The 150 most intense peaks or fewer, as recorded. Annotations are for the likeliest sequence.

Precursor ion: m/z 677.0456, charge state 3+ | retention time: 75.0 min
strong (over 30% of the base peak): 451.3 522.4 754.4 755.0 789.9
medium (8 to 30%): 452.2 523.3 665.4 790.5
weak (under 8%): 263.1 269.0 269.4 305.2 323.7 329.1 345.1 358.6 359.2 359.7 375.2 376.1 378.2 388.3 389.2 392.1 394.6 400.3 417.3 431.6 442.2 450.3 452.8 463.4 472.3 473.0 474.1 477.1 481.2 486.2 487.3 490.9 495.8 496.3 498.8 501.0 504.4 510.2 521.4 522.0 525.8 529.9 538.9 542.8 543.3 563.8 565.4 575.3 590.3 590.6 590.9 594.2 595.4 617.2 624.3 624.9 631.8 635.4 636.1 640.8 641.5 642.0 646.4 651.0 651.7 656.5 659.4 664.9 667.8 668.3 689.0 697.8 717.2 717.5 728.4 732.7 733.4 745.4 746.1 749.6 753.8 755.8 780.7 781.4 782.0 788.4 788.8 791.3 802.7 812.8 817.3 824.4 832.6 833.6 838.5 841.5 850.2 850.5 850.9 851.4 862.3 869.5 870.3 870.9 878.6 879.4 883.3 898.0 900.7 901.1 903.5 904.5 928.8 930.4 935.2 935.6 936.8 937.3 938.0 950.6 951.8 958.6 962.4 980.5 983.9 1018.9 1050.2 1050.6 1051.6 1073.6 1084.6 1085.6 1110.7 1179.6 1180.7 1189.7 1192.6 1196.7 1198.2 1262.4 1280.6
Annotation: 451.3 y1 +K[TMTpro], 522.4 y2 +A, 635.4 y3 +L, 749.6 y4 +N, 850.5 y5 +T, 646.4 b4, 788.4 b6 +AA, 903.5 b7 +D, 525.8 b8^2+ +F, 754.4 b12^2+, 789.9 b13^2+ +A, 631.8 b10-18^2+, 745.4 b12-18^2+, 523.3 y2 iso1, 904.5 b7 iso1
Top hit: [TMTpro]-AAQAAADFETNLAK[TMTpro] (0.99)
Modifications: a TMTpro tag on the N-terminus and a TMTpro tag on K14; Monoisotopic mass: 2028.1137 Da; Explained intensity: 50%

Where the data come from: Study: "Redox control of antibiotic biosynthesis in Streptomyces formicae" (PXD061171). The sample was prepared from Streptomyces formicae. Sample details: material: whole-cell biomass; medium: SFM agar; time: 5 days growth. Cleaved with trypsin. The peptide ions were fragmented by CID; the mass spectrometer was Orbitrap Eclipse. Fragment m/z values are accurate only to about 0.5.